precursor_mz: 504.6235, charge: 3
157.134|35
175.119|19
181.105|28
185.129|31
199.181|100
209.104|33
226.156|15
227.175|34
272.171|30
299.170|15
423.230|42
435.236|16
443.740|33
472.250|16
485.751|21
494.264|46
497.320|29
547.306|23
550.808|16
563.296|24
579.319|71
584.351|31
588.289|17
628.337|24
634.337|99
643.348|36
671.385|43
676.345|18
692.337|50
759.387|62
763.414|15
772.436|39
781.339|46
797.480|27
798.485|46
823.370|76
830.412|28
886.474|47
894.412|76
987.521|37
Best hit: LLQGLTNTSSPKPR (very strong)
Modified residues: none; Formula: C65H114N20O21; Mass error: +1.3 ppm; Measured neutral mass: 1510.849 Da; Order taken from the database: P11-K12
Identified fragments: 175.119 (y1) | 199.181 (a2) | 226.156 (int PK) | 227.175 (b2) | 272.171 (y2) | 299.170 (int LQG) | 443.740 (y8++) | 485.751 (y9-NH3++) | 494.264 (y9++) | 497.320 (y4) | 550.808 (y10++) | 579.319 (y11++) | 584.351 (y5) | 634.337 (y12-H2O++) | 643.348 (y12++) | 671.385 (y6) | 772.436 (y7) | 886.474 (y8) | 987.521 (y9)

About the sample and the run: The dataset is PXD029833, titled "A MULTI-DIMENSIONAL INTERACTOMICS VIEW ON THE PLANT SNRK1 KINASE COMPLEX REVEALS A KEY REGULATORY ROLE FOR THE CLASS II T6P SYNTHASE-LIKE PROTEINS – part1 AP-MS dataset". The material is from Arabidopsis thaliana. Digestion of the proteins employed trypsin.